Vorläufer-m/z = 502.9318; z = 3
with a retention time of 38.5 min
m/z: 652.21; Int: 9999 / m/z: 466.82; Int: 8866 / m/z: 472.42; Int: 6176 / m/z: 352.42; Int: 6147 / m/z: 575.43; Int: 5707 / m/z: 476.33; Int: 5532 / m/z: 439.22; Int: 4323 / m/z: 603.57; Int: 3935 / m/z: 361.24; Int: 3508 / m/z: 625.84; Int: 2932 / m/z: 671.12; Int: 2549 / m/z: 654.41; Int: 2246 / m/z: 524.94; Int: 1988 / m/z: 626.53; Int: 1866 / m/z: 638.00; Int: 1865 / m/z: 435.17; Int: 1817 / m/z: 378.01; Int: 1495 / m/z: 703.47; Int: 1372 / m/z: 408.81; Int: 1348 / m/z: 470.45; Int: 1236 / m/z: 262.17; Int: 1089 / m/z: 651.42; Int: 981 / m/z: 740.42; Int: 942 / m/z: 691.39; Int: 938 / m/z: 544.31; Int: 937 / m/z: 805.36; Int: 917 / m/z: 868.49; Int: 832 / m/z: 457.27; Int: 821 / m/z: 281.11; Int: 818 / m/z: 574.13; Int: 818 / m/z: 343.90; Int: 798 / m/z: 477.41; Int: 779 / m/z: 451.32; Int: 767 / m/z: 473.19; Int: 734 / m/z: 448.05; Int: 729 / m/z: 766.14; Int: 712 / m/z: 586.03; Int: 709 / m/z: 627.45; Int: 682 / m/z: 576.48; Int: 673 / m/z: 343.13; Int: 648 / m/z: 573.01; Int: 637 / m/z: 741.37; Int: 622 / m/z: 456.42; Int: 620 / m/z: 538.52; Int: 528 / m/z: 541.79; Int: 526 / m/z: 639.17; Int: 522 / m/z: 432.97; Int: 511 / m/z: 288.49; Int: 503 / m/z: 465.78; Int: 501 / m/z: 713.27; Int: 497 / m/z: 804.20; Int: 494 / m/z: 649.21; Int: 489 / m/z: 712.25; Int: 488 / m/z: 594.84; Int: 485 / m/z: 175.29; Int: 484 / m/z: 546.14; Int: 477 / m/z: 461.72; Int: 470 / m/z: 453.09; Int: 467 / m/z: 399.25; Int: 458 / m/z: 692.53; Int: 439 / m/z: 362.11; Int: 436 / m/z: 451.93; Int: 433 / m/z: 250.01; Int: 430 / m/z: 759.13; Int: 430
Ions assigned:
y1	175.29
y2	262.17
y3	361.24
y4	476.33
y5	575.43
y6	703.47
y6²⁺	352.42
y7²⁺	408.81
y10²⁺	603.57
y11²⁺	652.21
y11³⁺	435.17
b4	544.31
b5	691.39
b7²⁺	466.82
b9²⁺	574.13
b3-NH3	399.25
y3 iso1	362.11
y4 iso1	477.41
y5 iso1	576.48
b5 iso1	692.53
Hits:
  [Carbamidomethyl]-M[Oxidation]PNQFLKVDVSR (90%)
Mods: carbamidomethylation on the N-terminus and oxidation on M1 | Protein: Ryanodine receptor 2 (Ryr2, E9Q401) | Protein positions: 1600-1611 | Residues whose order the peaks leave open: N3-Q4

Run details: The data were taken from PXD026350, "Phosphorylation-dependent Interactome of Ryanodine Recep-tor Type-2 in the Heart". The biological source of the sample is Mus musculus. Recorded for this sample: material: heart ventricle lysate. Digestion protease: trypsin. Acquisition details: instrument LTQ Orbitrap Discovery, fragmentation CID. The fragment scans are low resolution (about ±0.5 m/z).